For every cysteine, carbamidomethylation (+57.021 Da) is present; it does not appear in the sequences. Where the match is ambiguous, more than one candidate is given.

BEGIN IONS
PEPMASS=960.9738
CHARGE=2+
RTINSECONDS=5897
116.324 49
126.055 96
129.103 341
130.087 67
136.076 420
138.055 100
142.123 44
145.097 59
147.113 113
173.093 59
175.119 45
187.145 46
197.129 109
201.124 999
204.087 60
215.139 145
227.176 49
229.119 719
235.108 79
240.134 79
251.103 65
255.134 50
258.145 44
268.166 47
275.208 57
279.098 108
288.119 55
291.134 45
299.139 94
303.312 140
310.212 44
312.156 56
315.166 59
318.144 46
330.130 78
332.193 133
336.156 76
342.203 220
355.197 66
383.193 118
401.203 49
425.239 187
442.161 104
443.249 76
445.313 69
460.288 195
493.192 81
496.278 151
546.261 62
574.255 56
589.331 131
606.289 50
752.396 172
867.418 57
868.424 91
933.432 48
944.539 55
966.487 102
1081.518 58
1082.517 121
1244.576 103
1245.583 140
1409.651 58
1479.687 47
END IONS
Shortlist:
1) DLLTAYYDVDYEKNAK - very likely
PTMs: none; Calculated mass: 1919.9153 Da; Mass error: +9.2 ppm; Bonds covered: 12 of 15; Source protein: Protein disulfide-isomerase A3 (Pdia3, P27773); Protein positions: 259-274; Protein's organism: Mus musculus
Fragment matches: 147.113 [y1], 332.193 [y3], 460.288 [y4], 589.331 [y5], 752.396 [y6], 867.418 [y7], 966.487 [y8], 1081.518 [y9], 1244.576 [y10], 229.119 [b2], 342.203 [b3], 443.249 [b4], 129.103 [y1-H2O], 130.087 [y1-NH3], 315.166 [y3-NH3], 425.239 [b4-H2O], 496.278 [b5-H2O], 201.124 [a2], 145.097 [TA-CO internal], 173.093 [TA internal], 187.145 [LT-CO internal], 197.129 [LT-H2O internal], 215.139 [LT internal], 227.176 [LL internal], 235.108 [AY internal], 240.134 [EK-H2O internal], 251.103 [YD-CO internal], 258.145 [EK internal], 279.098 [YD internal], 318.144 [TAY-H2O internal], 330.130 [DVD internal], 336.156 [TAY internal], 442.161 [YYD internal], 493.192 [YDVD internal], 136.076 [immonium Y], 1245.583 [y10+i]

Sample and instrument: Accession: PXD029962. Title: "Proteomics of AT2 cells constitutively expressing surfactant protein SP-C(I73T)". The sample analysed here came from Mus musculus. Sample details: strain: C57BL/6J; material: isolated lung alveolar type 2 cells; genotype: Sftpc I73T knock-in (I73T/CreERT). Enzyme used for proteolysis: trypsin. These are HCD spectra acquired on Q Exactive HF.